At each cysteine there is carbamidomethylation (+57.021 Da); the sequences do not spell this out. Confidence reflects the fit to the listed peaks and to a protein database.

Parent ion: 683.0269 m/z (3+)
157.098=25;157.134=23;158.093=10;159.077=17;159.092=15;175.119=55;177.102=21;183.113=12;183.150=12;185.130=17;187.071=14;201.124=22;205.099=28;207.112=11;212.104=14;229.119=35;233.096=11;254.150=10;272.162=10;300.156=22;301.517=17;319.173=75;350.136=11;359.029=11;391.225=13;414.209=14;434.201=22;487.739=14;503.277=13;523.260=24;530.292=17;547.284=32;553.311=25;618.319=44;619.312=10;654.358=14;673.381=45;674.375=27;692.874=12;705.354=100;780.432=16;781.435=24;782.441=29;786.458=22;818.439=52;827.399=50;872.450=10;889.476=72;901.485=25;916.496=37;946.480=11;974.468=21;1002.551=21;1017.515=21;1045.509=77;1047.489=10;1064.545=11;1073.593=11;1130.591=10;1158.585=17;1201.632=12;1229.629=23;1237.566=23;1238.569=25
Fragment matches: 157.13 is int AI-CO; 158.09 is y1-NH3; 159.08 is int SA; 175.12 is y1; 177.10 is int GF-CO; 183.11 is int LS-H2O; 185.13 is int AI; 187.07 is int GE; 201.12 is int LS; 205.10 is int GF; 229.12 is int LD; 254.15 is int ALS-H2O; 272.16 is int ALS; 300.16 is int LGE; 319.17 is y3; 414.21 is b8++; 434.20 is y4; 487.74 is b9++; 523.26 is b10++; 547.28 is y5; 618.32 is y6; 705.35 is y7; 818.44 is y8; 827.40 is b8; 872.45 is y9-NH3; 889.48 is y9; 946.48 is a9; 974.47 is b9; 1002.55 is y10; 1017.52 is a10; 1045.51 is b10; 1073.59 is y11; 1130.59 is a11; 1158.59 is b11; 1201.63 is a12; 1229.63 is b12
Rank 1: RLGEEGQGFAIALSALDSGR
How sure: 99%
Also possible: none found
Mods: none
Monoisotopic mass: 2046.0494 Da
Mass error: +4.6 ppm
Intensity explained: 66%
Bonds covered: 11 of 19
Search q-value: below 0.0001
Protein match: Acyl-CoA dehydrogenase family protein (OGH68_05850, A0ABY6I230)
Residues: 231-250
Organism: Streptomyces peucetius
Observed mass: 2046.059 Da

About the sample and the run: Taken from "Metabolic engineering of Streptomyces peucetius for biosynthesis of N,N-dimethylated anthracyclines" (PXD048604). Sample organism: Streptomyces peucetius subsp. caesius. Biomass lysed in SDS buffer, chloroform-methanol precipitation, RapiGest, DTT/iodoacetamide, trypsin digestion, StageTip C18 desalting; nanoLC (HSS T3 C18) on Q Exactive HF, positive DDA, MaxQuant LFQ. The digesting enzyme was trypsin. Setup: Q Exactive HF, HCD.